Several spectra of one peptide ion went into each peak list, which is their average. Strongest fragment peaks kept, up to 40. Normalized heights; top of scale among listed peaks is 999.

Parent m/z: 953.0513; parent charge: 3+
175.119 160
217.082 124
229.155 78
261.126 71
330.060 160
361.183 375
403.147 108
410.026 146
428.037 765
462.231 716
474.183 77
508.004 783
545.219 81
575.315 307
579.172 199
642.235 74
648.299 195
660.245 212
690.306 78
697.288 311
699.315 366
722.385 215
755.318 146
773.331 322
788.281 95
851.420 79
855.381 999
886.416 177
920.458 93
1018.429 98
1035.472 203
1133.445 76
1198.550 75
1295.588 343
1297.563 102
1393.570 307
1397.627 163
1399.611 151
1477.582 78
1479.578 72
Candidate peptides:
#1 TDADAADLITSDC[+57.0215]DPYDS[+79.9663]EFITGER | secure, 99%
Modifications: carbamidomethylation on C13 and phosphorylation on S18
Formula: C115H174N29O52PS
Explained intensity: 52%
Protein: Isocitrate lyase (aceA, P0A9G6)
Ions assigned:
175.119	y1
361.183	y3
462.231	y4
575.315	y5
722.385	y6
851.420	y7
1018.429	y8
1133.445	y9
1393.570	y11
697.288	y11++
217.082	b2
403.147	b4
474.183	b5
545.219	b6
660.245	b7
773.331	b8
886.416	b9
1035.472	y9-H3PO4
1295.588	y11-H3PO4
648.299	y11-H3PO4++
642.235	b7-H2O
755.318	b8-H2O
261.126	int PY

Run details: The sample was taken from Escherichia coli. Peptide fragmentation: HCD.